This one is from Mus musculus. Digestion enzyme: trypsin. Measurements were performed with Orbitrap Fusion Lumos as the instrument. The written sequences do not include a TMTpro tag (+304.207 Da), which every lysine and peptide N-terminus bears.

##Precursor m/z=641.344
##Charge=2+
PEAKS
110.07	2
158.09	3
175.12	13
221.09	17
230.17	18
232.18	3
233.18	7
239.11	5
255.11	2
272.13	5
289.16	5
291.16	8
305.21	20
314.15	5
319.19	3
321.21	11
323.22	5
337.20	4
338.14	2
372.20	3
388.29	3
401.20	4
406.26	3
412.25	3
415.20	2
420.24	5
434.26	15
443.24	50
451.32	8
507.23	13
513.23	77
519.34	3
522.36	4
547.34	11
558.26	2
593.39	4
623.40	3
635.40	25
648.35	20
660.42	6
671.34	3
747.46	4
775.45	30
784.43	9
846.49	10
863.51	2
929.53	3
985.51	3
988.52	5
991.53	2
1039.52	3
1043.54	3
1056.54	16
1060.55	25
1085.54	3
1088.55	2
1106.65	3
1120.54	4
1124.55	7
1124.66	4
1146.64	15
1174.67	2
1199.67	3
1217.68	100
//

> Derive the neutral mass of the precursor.
M = (m/z − 1.00728) × 2 = 1280.673 Da.

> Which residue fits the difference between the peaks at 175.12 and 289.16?
The match is asparagine (N): gap 114.04, residue mass 114.04.

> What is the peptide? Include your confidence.
EILDAM[+15.9949]NR (0.99)

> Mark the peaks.
| m/z | ion |
|---|---|
| 443.24 | y4-CH4SO |
| 775.45 | b4 |
| 305.21 | tag ion |
| 434.26 | b1 |
| 507.23 | y4 |
| 175.12 | y1 |
| 547.34 | b2 |
| 846.49 | b5 |
| 784.43 | y7-CH4SO |
| 660.42 | b3 |
| 289.16 | y2 |
| 272.13 | y2-NH3 |
| 747.46 | a4 |
| 372.20 | y3-CH4SO |
| 671.34 | y6-CH4SO |
| 406.26 | a1 |
| 158.09 | y1-NH3 |
| 519.34 | a2 |
| 929.53 | b6-CH4SO |
| 558.26 | y5-CH4SO |

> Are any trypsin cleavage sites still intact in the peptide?
The peptide contains none.